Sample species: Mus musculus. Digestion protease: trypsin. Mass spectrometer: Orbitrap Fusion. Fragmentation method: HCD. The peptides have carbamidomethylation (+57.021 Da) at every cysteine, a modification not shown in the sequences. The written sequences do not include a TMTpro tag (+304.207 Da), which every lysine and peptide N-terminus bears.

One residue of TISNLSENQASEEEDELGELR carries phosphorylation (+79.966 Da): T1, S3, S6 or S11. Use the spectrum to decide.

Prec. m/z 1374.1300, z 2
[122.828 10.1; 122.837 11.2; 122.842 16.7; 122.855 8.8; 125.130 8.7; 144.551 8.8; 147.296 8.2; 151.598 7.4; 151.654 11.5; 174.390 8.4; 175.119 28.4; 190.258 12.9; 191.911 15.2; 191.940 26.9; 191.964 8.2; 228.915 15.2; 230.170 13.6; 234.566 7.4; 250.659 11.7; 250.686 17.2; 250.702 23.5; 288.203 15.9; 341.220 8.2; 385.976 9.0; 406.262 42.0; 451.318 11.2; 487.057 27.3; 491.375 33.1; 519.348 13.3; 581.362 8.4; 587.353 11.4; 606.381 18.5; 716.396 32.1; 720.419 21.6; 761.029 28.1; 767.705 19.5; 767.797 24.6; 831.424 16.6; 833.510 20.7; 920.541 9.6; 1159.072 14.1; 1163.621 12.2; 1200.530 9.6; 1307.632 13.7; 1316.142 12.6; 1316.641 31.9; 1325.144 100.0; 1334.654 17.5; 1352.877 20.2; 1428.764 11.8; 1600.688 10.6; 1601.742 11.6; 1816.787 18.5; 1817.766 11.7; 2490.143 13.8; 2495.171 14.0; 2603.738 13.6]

It is S11, and not S6, that fits b(6) at 920.541 and b(8) at 1163.621. A fit to b(3) at 606.381, b(4) at 720.419 and b(5) at 833.510 is obtained with S11 and not with S3. The signal assigned to b(1) at 406.262, b(4) at 720.419 and b(5) at 833.510 is compatible with S11 and not with T1. Result: site S11, TISNLSENQAS(ph)EEEDELGELR.

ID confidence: confident
Assigned peaks:
p-H3PO4++: 1325.144
b(1): 406.262
y(6): 716.396
y(1): 175.119
b(4): 720.419
b(5): 833.510
b(3): 606.381
y(16)-H3PO4: 1816.787
y(7): 831.424
y(2): 288.203
b(2): 519.348
b(8): 1163.621
y(5): 587.353
b(6): 920.541
y(10)-H2O: 1200.530